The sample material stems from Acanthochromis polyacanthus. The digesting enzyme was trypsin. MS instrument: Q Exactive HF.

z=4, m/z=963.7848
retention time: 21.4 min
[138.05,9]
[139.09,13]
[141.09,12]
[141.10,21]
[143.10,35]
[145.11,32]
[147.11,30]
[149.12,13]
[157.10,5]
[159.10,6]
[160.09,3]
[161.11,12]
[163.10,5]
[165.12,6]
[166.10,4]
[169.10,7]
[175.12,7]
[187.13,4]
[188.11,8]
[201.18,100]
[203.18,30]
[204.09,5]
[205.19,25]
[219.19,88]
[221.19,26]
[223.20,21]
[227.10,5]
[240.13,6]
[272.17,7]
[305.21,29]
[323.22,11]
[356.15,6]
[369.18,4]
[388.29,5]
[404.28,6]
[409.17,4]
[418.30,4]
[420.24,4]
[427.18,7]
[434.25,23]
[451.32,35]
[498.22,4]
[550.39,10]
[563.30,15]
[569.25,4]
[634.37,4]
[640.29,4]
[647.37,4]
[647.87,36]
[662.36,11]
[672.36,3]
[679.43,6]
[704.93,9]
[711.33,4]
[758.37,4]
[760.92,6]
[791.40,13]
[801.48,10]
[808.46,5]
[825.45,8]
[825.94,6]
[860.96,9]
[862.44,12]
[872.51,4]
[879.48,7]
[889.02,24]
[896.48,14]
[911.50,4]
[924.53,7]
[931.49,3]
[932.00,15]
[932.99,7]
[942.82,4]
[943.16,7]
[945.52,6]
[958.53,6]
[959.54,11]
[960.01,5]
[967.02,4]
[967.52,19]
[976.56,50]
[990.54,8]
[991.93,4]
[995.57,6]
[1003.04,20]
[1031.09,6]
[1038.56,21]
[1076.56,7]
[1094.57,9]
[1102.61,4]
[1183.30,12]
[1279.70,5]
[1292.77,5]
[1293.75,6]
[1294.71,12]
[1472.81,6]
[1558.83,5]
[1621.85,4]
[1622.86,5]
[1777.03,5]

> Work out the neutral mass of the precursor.
The calculation (m/z − 1.00728) × 4 returns 3851.110 Da.

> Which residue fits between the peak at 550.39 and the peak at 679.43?
The gap equals 129.04 and corresponds to glutamate (E), which has a residue mass of 129.04.

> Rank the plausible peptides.
(itraq8)-EEVEAK(itraq8)PEEAAAAAAPAAEK(itraq8)PAEEVK(itraq8) [high]

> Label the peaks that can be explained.
internal AAP (240.13), whole tag (305.21), internal PEE (356.15), internal PAAE (369.18), internal PEEA (427.18), b1 (434.25), y1 (451.32), internal PEEAA (498.22), y2 (550.39), b2 (563.30), internal PEEAAA (569.25), a3 (634.37), b6^2 (647.87), b3 (662.36), y3 (679.43), y7^2 (704.93), b8^2 (760.92), b4 (791.40), y4 (808.46), b9^2 (825.45), b10^2 (860.96), b5 (862.44), y11^2 (889.02), b11^2 (896.48), y12^2 (924.53), b12^2 (932.00), b20^3 (959.54), b13^2 (967.52), y6 (976.56), y14^2 (995.57), b14^2 (1003.04), y15^2 (1031.09), b15^2 (1038.56), y20^2 (1279.70), y11 (1777.03)